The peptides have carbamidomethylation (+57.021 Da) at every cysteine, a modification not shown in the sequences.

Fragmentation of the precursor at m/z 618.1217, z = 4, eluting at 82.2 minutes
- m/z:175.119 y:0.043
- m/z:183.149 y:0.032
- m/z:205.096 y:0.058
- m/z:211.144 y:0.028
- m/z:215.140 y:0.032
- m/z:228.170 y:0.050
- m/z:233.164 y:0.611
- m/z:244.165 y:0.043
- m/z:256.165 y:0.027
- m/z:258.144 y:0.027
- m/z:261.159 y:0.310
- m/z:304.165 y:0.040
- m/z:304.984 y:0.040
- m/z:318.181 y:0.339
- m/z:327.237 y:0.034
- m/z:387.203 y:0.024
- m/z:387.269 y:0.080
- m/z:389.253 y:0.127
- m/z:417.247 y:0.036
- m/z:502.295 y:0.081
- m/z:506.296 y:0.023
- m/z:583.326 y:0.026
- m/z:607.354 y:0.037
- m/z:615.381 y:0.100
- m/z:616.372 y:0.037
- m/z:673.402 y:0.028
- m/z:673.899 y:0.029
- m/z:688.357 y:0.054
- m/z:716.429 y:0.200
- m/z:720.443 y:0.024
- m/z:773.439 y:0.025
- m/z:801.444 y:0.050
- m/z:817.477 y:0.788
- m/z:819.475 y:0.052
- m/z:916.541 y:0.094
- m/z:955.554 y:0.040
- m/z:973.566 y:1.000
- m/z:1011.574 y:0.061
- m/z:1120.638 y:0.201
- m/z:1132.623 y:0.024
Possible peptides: {"VKVPVVGGHSGITILPLLSQTQPK selected as M+1": 0.90}
Elemental formula: C113H194N30O31; Calculated mass: 2467.4526 Da; Matched intensity: 31%; Observed mass: 2468.458 Da (M+1 peak)
Matched peaks: 973.566 (y19^2+), 1011.574 (y9), 688.357 (y6), 228.170 (b2), 801.444 (y7), 244.165 (y2), 616.372 (b13^2+), 607.354 (b13-H2O^2+), 327.237 (b3), 211.144 (b2-NH3), 256.165 (int. VVG), 258.144 (int. SGI), 583.326 (y5-H2O), 720.443 (b15-H2O^2+), 506.296 (y9^2+)

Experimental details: Enzyme: trypsin. Fragmentation: HCD; instrument: Q Exactive HF-X.